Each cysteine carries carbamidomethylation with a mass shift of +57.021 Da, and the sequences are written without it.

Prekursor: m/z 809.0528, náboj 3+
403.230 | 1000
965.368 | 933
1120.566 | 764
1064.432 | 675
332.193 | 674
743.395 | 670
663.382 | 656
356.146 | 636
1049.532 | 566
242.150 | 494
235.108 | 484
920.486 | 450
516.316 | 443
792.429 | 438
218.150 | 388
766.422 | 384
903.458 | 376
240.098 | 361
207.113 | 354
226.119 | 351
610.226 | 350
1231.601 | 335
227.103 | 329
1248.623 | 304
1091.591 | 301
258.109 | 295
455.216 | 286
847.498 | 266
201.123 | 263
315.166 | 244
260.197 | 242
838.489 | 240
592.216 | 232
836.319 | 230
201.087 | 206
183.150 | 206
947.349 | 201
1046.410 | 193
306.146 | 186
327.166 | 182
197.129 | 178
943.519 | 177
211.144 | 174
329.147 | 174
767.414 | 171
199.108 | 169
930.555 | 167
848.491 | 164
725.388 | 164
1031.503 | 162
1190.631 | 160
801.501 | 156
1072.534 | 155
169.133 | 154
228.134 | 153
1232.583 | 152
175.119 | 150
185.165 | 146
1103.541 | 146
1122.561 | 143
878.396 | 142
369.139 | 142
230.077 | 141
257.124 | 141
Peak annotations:
199.108,int. PE-CO
201.087,int. AE
201.123,y2-NH3
207.113,a2
218.150,y2
227.103,int. PE
235.108,b2
240.098,int. EQ-H2O
242.150,int. LQ
257.124,int. ANA
258.109,int. EQ
306.146,b3
315.166,y3-NH3
329.147,int. QAE
332.193,y3
356.146,int. PEE
403.230,y4
455.216,int. PEEV
516.316,y5
592.216,b6-H2O
610.226,b6
663.382,y6
792.429,y7
836.319,b8
903.458,y8-NH3
920.486,y8
947.349,b9-H2O
965.368,b9
1049.532,y9
1064.432,b10
1103.541,y10-NH3
1120.566,y10
1231.601,y11-NH3
1248.623,y11
Proposed peptide: YAACGSPEEVLQAEQEFLANAK
Reliability: near certain
Other possibilities: nothing close
Mods: only the fixed ones; Molecular formula: C105H161N27O37S; Calculated mass: 2424.1267 Da; Matched intensity: 69%; Organism: Homo sapiens; Measured neutral mass: 2424.137 Da

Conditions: In terms of species, the sample is from Homo sapiens. Conditions of this sample: material: cell line; strain: HEYA8. Digestion: trypsin. Ion dissociation was performed by HCD.